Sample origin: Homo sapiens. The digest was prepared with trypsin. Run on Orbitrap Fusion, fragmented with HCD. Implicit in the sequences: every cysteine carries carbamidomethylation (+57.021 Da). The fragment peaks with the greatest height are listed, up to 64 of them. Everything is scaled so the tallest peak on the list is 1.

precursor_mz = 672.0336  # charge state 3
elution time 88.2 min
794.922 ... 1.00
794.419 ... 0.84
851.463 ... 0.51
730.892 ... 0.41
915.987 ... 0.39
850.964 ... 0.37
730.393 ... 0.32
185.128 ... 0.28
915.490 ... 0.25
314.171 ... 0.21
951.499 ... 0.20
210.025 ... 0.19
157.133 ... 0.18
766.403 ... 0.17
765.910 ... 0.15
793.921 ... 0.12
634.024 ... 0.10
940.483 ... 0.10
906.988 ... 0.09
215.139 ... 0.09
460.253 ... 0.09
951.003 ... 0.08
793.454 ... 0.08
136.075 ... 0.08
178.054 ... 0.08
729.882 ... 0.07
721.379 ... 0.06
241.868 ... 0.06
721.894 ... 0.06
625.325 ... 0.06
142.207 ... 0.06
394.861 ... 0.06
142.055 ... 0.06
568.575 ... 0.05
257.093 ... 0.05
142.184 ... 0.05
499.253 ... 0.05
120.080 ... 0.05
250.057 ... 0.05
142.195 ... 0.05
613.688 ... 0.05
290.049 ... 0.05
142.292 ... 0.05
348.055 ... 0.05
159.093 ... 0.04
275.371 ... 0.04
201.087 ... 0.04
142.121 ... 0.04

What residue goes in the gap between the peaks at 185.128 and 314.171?
The spacing of 129.043 matches glutamate (E), whose residue mass is 129.043.

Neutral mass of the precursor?
It comes to 2013.079 Da, via (m/z − 1.00728) × 3.

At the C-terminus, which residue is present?
Arginine (R)

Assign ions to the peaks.
625.325 (y10++) | 730.393 (y12++ +PI) | 765.910 (y13++ +A) | 794.419 (y14++ +G) | 951.003 (y17++ +AEI) | 185.128 (b2+ +LA) | 314.171 (b3+ +E) | 850.964 (b16++) | 915.490 (b17++ +E) | 766.403 (y6-H2O+) | 157.133 (a2+) | 201.087 (internal AE) | 730.892 (y12++ 13C) | 794.922 (y14++ 13C) | 851.463 (b16++ 13C) | 915.987 (b17++ 13C)

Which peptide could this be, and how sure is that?
LAEIGAPIQGNR[Label:13C(6)15N(4)]EELVER[Label:13C(6)15N(4)]
Confidence: very strong, 99%